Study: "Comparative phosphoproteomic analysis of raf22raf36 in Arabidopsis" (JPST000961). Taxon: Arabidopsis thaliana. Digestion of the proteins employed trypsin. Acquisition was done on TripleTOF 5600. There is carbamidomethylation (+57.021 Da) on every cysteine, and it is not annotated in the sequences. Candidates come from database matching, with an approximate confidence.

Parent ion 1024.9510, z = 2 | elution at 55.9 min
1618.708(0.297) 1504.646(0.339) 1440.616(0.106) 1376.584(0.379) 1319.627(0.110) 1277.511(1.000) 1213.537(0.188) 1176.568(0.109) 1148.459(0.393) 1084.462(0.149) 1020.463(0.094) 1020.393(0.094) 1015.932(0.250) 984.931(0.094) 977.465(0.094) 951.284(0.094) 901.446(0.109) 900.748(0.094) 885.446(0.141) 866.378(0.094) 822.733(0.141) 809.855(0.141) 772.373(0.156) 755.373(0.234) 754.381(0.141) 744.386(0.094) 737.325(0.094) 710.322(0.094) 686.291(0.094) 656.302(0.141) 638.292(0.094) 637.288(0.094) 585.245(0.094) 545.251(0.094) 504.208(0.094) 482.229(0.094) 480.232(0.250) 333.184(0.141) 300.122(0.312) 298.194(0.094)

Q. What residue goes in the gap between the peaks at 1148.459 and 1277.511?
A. Gap of 129.052 observed, consistent with residue mass 129.043 for glutamate (E).

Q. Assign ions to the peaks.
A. 1277.511 -> y10, 1148.459 -> y9, 1376.584 -> y11, 1504.646 -> y13, 300.122 -> b3-18, 1618.708 -> y14, 480.232 -> y4, 1015.932 -> precursor-18(2+), 772.373 -> b8, 1084.462 -> y9-64, 333.184 -> y3, 754.381 -> b8-18, 809.855 -> y14(2+), 1440.616 -> b13, 1020.393 -> y8, 504.208 -> int VEQM[+15.9949], 545.251 -> b5, 585.245 -> b6-17, 710.322 -> y6, 744.386 -> a8, 866.378 -> y15(2+)

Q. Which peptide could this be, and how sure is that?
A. DTTLNGAVEQM[+15.9949]YTEM[+15.9949]ASR
Confidence: very strong, 99%
Runners-up: none found

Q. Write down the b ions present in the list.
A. b5, b8 and b13.

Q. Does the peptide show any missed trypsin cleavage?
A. No site was missed.

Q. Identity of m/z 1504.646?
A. The peak at m/z 1504.646 is assigned to y13, which represents the last 13 residues (GAVEQMYTEMASR), charge 1+.